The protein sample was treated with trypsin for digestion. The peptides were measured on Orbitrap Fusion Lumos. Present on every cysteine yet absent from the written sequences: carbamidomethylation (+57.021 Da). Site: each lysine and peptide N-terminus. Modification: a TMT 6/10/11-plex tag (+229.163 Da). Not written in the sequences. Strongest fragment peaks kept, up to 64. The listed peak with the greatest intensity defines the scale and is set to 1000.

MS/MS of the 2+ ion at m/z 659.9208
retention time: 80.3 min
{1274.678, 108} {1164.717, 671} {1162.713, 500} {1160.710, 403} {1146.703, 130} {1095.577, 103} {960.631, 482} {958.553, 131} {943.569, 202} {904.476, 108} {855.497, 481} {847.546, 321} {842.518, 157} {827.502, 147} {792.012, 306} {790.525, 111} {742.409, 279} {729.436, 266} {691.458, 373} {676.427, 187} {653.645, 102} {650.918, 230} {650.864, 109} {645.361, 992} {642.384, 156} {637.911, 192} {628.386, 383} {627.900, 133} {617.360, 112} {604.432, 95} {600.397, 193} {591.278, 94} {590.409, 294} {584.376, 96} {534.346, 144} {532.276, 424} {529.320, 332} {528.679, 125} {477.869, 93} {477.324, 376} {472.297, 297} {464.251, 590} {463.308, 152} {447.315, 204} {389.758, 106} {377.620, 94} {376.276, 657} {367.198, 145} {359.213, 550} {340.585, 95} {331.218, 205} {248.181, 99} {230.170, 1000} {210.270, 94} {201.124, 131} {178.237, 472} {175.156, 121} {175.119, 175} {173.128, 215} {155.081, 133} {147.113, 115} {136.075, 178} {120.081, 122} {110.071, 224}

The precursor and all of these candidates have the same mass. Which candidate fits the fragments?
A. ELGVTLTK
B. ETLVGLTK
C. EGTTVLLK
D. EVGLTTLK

A, peptide ELGVTLTK. Ion matches (b and y): 14 for A, 8 for B, 4 for C and 8 for D.

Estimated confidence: 99%
Fragment assignments: whole tag 230.170 | a1+ 331.218 | b1+ 359.213 | y1+ 376.276 | b2+ 472.297 | y2+ 477.324 | b3+ 529.320 | y3+ 590.409 | a4+ 600.397 | b4+ 628.386 | prec-H2O++ 650.918 | y4+ 691.458 | b5+ 729.436 | y5+ 790.525 | b6+ 842.518 | y6+ 847.546 | b7+ 943.569 | y7+ 960.631